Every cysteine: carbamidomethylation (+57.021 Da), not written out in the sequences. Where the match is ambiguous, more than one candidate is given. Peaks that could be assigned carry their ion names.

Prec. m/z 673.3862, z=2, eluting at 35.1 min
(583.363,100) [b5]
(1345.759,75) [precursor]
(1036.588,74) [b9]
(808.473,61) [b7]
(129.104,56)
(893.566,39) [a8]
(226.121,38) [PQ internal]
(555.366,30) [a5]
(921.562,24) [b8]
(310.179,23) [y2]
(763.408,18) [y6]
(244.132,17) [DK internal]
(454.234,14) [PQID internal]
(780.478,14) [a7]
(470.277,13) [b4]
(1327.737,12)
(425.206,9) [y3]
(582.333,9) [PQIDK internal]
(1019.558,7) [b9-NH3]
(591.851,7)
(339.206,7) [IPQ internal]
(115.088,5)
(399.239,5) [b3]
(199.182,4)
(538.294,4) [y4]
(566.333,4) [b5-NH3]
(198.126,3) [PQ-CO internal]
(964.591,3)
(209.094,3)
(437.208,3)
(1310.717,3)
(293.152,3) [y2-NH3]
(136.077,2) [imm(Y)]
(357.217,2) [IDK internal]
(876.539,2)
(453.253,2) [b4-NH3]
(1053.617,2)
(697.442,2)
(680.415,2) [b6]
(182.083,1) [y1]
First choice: RIEAIPQIDKY
How sure: secure, 99%
Modified residues: none
Chemical formula: C61H100N16O18
Share of listed intensity explained: 85%
Cleavages seen: 8 of 10
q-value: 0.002
Protein: Glutathione S-transferase class-mu 26 kDa isozyme (P08515)
Measured neutral mass: 1344.758 Da
Order not fixed by the main ion series: R1-E3

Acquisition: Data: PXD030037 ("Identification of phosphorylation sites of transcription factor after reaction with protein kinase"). Source species: Malus domestica. The study asks whether the apple kinase MdMPK4 phosphorylates the transcription factor MdERF17, which contributes to chlorophyll degradation in fruit peel. An in vitro kinase assay was run and the reaction product was analysed by LC-MS/MS to map phosphorylation sites. Conditions of this sample: extract: in-gel chymotrypsin digest. Proteolytic enzyme: chymotrypsin. The peptides were measured on Q Exactive.